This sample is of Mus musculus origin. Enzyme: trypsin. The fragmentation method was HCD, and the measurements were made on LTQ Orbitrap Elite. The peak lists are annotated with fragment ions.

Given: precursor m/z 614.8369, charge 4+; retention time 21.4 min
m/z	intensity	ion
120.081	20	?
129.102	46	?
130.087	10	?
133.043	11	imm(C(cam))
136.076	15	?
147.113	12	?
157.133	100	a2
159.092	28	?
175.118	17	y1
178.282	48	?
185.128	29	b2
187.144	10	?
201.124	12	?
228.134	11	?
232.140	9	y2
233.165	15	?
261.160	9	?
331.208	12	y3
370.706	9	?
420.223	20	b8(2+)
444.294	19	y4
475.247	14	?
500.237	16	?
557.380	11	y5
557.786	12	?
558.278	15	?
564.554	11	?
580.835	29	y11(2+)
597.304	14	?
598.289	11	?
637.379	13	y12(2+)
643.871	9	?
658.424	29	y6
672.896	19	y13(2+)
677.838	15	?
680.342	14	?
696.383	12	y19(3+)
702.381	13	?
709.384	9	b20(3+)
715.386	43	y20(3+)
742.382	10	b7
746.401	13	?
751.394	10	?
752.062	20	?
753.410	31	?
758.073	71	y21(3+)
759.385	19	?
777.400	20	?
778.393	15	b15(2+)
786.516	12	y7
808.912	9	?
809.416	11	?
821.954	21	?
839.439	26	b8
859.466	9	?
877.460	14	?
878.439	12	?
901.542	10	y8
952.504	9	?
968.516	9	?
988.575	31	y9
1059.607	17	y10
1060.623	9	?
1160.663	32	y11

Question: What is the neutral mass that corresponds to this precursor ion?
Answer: 2455.318 Da = 4 × (m/z − 1.00728).

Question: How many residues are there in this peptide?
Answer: 23 residues.

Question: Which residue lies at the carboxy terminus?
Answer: Arginine, written R.

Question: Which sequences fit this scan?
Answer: AIQGTRDPIC(+57.02)AITASDKTLIVGR [0.99]

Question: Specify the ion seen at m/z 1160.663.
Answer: The ion observed at m/z 1160.663 is y11. It represents the last 11 residues (TASDKTLIVGR), charge 1+.

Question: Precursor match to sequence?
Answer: The m/z should be 614.8377 in theory, so the error is -1.3 ppm.

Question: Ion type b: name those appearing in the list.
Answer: b2, b7, b8, b15 and b20.

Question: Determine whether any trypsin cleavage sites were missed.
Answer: Count: 2. Location: after R6 and K17.